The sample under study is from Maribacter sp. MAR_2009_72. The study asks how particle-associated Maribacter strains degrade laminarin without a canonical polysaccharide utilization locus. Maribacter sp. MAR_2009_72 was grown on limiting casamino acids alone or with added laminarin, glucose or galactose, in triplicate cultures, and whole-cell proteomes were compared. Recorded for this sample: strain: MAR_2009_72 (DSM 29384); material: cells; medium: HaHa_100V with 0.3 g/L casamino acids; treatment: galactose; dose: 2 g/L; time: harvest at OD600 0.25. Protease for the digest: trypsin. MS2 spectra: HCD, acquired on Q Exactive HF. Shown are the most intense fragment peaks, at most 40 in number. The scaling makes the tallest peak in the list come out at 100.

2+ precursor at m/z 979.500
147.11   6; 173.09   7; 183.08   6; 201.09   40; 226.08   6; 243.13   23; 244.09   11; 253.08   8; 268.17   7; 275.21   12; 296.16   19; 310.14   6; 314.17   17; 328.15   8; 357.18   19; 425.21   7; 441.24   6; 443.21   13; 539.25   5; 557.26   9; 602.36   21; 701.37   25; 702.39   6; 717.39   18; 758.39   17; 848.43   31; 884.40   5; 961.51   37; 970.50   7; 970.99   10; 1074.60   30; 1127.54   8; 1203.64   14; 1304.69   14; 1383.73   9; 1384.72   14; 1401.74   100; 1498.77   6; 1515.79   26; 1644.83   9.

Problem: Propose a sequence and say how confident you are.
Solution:
- EALENPTELLMDNNVKK (99%)

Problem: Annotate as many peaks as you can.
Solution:
- y(1), 147.11
- y(2), 275.21
- y(5), 602.36
- y(6), 717.39
- y(7), 848.43
- y(8), 961.51
- y(9), 1074.60
- y(10), 1203.64
- y(11), 1304.69
- y(12), 1401.74
- y(12)++, 701.37
- y(13), 1515.79
- y(13)++, 758.39
- y(14), 1644.83
- b(2), 201.09
- b(3), 314.17
- b(4), 443.21
- b(5), 557.26
- b(8), 884.40
- y(12)-H2O, 1383.73
- y(12)-NH3, 1384.72
- y(13)-NH3, 1498.77
- b(2)-H2O, 183.08
- b(3)-H2O, 296.16
- b(4)-H2O, 425.21
- b(5)-H2O, 539.25
- a(2), 173.09
- prec-H2O++, 970.50
- prec-NH3++, 970.99
- internal EN-H2O, 226.08
- internal LE, 243.13
- internal EN, 244.09
- internal PTE-H2O, 310.14
- internal PTE, 328.15
- internal LEN, 357.18
- internal PTEL, 441.24

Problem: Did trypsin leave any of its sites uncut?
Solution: Yes; the enzyme missed 1, after K16.

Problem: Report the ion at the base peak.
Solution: It is y(12) at m/z 1401.74: the last 12 residues (PTELLMDNNVKK), charge 1+.